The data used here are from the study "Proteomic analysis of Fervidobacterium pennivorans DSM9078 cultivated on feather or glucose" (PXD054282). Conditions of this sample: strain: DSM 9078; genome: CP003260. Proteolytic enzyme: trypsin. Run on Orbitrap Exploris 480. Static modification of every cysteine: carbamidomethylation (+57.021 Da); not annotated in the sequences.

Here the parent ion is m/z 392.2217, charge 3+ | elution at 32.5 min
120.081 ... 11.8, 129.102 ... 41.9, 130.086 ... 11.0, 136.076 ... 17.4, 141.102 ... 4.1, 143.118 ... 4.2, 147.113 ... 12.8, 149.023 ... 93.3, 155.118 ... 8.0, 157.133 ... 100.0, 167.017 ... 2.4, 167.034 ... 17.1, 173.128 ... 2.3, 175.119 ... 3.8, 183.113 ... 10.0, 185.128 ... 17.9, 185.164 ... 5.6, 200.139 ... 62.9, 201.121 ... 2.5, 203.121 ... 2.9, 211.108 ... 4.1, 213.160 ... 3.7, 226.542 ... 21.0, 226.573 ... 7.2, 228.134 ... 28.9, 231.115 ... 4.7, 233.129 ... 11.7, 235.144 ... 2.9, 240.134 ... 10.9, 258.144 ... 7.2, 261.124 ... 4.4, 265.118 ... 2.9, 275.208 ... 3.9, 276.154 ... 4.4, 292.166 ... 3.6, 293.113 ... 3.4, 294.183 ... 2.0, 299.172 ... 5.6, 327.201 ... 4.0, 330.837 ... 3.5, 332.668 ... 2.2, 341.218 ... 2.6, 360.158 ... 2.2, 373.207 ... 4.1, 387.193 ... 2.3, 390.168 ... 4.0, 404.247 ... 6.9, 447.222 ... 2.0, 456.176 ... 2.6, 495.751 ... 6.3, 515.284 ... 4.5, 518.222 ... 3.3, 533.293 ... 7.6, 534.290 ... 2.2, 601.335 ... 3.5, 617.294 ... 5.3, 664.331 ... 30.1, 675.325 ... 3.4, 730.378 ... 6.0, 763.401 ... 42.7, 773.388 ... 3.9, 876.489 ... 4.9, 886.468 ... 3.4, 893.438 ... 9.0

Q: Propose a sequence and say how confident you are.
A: ALNIVMEKEK
Reliability: 0.99

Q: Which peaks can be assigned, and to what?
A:
y1-18: 129.102
y1-17: 130.086
y1: 147.113
a2: 157.133
b2: 185.128
y2-18: 258.144
y2: 276.154
b3: 299.172
internal NIV: 327.201
y5^2+: 332.668
internal LNI: 341.218
internal VME: 360.158
y3: 404.247
y4-18: 515.284
y4: 533.293
y5: 664.331
y6: 763.401
y7: 876.489

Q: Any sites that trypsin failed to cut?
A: The chain stayed uncut after K8, which makes 1.

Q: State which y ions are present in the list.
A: y1, y2, y3, y4, y5, y6 and y7.